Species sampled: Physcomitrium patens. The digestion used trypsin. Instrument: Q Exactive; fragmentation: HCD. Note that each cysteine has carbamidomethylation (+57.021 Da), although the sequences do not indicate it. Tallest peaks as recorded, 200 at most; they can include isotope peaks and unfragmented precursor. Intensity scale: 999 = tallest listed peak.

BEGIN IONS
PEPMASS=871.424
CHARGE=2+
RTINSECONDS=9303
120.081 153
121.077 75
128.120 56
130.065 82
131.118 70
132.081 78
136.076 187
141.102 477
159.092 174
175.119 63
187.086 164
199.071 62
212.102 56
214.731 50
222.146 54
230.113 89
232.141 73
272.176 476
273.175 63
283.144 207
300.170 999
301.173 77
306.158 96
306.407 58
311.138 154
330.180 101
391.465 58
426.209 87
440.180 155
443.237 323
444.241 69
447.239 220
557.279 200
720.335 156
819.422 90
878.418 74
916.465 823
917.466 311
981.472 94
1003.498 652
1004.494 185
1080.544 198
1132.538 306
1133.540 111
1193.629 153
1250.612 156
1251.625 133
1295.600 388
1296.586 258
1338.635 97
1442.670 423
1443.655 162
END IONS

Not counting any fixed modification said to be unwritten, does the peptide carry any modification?
No, none.

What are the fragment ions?
mz,ion
120.081,Imm-F
136.076,Imm-Y
159.092,Imm-W
175.119,y1
212.102,internal NP
232.141,y2
272.176,a2
283.144,internal FY-CO
300.170,b2
301.173,b2 13C
311.138,internal FY
426.209,y4-NH3
440.180,internal FYE
443.237,y4
444.241,y4 13C
447.239,b3
557.279,y5
720.335,y6
916.465,y8
917.466,y8 13C
1003.498,y9
1004.494,y9 13C
1132.538,y10
1133.540,y10 13C
1295.600,y11
1442.670,y12

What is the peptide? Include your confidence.
LWFYESPVYNPNGR (confidence 0.98)

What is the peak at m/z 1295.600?
m/z 1295.600 is y11: the last 11 residues (YESPVYNPNGR), charge 1+.

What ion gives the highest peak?
Assignment for m/z 300.170: b2, i.e. the first 2 residues (LW), charge 1+.